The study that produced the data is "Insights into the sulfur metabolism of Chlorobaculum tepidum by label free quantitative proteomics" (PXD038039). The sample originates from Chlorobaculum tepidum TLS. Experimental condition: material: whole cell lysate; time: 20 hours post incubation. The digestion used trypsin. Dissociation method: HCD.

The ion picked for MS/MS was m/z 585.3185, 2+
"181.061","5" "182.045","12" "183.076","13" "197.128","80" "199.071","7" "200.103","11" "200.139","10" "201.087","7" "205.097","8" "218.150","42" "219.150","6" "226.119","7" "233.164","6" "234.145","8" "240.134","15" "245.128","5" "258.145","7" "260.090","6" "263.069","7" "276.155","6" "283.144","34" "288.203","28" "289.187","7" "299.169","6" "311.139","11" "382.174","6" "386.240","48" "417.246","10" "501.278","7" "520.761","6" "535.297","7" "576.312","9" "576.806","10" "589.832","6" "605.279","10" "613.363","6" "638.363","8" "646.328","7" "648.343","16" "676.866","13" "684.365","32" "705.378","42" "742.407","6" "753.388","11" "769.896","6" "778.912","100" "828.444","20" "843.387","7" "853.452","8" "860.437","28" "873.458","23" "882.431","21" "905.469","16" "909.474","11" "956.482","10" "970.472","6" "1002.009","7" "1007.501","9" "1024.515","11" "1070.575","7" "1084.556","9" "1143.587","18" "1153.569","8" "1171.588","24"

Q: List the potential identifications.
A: PVIGRDDEIR
Conf.: high, 99%
Close rivals: none in contention

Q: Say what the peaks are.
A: 288.20 is y2; 417.25 is y3; 197.13 is b2; 638.36 is b6; 753.39 is b7; 882.43 is b8; 843.39 is y7-NH3; 956.48 is y8-NH3; 576.31 is precursor-H2O^2; 576.81 is precursor-NH3^2

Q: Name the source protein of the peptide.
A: Probable chaperone protein ClpB 2 (clpB2, Q8KA87), residues 182 to 191.